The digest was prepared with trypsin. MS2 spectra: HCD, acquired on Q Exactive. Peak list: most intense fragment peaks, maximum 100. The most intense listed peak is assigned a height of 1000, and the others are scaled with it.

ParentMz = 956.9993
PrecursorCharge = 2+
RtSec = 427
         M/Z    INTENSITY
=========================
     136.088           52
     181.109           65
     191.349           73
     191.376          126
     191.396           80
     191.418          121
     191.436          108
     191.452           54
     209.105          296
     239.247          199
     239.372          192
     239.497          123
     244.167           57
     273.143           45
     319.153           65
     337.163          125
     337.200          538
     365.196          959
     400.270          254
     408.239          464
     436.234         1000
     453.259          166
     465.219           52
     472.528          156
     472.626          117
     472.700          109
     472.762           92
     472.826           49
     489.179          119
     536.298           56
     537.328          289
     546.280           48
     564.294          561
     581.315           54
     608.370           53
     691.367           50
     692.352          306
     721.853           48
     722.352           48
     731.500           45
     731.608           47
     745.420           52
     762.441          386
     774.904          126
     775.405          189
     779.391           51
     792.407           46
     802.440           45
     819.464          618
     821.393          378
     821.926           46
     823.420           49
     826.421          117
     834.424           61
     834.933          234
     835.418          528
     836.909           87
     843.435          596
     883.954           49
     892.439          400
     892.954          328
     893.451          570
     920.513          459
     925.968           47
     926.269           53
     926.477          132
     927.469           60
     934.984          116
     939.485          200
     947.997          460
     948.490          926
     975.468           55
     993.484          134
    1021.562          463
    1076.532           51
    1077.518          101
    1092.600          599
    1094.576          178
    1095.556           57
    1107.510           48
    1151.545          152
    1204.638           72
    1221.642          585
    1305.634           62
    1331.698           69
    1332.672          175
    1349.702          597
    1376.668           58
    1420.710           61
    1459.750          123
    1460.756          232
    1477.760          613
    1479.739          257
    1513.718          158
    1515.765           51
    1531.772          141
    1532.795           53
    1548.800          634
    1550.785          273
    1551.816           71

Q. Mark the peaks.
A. 244.167 y2 | 400.270 y3 | 537.328 y4 | 608.370 y5 | 762.441 y7 | 819.464 y8 | 920.513 y9 | 1021.562 y10 | 1092.600 y11 | 1221.642 y12 | 1349.702 y13 | 1477.760 y14 | 1548.800 y15 | 774.904 y15^2+ | 843.435 y16^2+ | 365.196 b4 | 436.234 b5 | 564.294 b6 | 692.352 b7 | 821.393 b8 | 892.439 b9 | 993.484 b10 | 1151.545 b12 | 1305.634 b14 | 1376.668 b15 | 1513.718 b16 | 835.418 b17^2+ | 883.954 b18^2+ | 745.420 y7-17 | 802.440 y8-17 | 1331.698 y13-18 | 1332.672 y13-17 | 1459.750 y14-18 | 1531.772 y15-17 | 834.424 y16-18^2+ | 546.280 b6-18 | 975.468 b10-18 | 337.200 a4 | 408.239 a5 | 536.298 a6 | 947.997 precursor-18^2+ | 948.490 precursor-17^2+ | 181.109 internal HA-28 | 209.105 internal HA | 337.163 internal HAQ | 775.405 y15^2+ 13C

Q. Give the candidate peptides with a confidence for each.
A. AGVHAQQEATTGPGAHRPK
ID confidence: 99%